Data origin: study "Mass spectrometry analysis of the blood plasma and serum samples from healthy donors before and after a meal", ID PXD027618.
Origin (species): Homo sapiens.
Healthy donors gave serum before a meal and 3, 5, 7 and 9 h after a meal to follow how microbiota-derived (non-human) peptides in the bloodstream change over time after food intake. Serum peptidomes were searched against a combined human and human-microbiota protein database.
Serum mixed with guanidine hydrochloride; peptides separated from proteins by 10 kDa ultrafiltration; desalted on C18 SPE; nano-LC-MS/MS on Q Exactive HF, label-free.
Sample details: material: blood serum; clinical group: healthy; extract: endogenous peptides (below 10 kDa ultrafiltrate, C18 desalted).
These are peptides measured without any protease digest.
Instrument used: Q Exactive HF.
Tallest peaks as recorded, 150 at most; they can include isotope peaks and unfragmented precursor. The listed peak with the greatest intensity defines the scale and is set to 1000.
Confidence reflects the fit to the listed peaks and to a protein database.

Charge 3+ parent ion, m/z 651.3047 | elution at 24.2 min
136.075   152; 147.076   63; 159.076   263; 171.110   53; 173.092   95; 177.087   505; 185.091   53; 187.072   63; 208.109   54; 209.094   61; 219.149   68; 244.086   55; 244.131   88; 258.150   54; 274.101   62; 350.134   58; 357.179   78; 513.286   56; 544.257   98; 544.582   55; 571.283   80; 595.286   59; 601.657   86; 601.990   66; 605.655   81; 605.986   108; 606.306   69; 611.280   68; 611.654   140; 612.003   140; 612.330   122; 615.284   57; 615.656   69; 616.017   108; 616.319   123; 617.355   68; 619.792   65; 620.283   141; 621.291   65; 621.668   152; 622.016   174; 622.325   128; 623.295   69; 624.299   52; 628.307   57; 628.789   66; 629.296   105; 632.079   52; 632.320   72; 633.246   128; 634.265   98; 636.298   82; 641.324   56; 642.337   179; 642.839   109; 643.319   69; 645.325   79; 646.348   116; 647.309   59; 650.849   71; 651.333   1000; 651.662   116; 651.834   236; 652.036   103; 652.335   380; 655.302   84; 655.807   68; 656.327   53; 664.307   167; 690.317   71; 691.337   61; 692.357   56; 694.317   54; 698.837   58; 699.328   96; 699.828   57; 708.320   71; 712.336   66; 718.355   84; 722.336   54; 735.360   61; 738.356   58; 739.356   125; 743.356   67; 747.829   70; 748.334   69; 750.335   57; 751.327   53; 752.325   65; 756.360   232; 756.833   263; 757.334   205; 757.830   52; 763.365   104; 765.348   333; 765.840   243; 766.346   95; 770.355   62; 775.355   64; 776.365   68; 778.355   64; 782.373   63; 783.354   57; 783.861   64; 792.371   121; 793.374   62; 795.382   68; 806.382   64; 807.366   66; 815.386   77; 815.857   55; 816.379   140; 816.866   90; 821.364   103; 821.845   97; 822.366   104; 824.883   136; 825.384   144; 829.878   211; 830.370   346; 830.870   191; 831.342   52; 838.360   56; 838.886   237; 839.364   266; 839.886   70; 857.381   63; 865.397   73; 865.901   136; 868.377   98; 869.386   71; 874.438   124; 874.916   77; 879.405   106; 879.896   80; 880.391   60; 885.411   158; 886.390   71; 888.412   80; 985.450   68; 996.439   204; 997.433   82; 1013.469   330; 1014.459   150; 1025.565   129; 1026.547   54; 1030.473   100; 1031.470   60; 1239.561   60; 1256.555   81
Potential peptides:
1. QDLQRDEQKDASDFVAS, 99%
Modified residues: none
Molecular formula: C80H126N24O33
Monoisotopic mass: 1950.8919 Da
Precursor mass error: +0.2 ppm
Explained intensity: 32%
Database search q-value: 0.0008
Protein match: Rho GTPase-activating protein 6 (ARHGAP6, O43182)
Location: 298-314
Species: Homo sapiens
Identified fragments:
mz,ion
159.076,y2-H2O+
177.087,y2+
258.150,y3-H2O+
274.101,internal DAS
350.134,internal SDF
357.179,b3+
571.283,b9++
619.792,b10-H2O++
620.283,b10-NH3++
628.789,b10++
641.324,b5+
655.302,b11-H2O++
655.807,b11-H2O++ M+1
664.307,b11++
698.837,b12-H2O++
699.328,b12-NH3++
699.828,b12-NH3++ M+1
738.356,b6-H2O+
756.360,b6+
756.833,b13-NH3++
757.334,b13-NH3++ M+1
757.830,b13-NH3++ M+2
765.348,b13++
829.878,b14-H2O++
830.370,b14-NH3++
830.870,b14-NH3++ M+1
838.886,b14++
868.377,b7-NH3+
869.386,b7-NH3+ M+1
879.405,b15-H2O++
879.896,b15-NH3++
880.391,b15-NH3++ M+1
885.411,b7+
888.412,b15++
996.439,b8-NH3+
1013.469,b8+
1239.561,b10-NH3+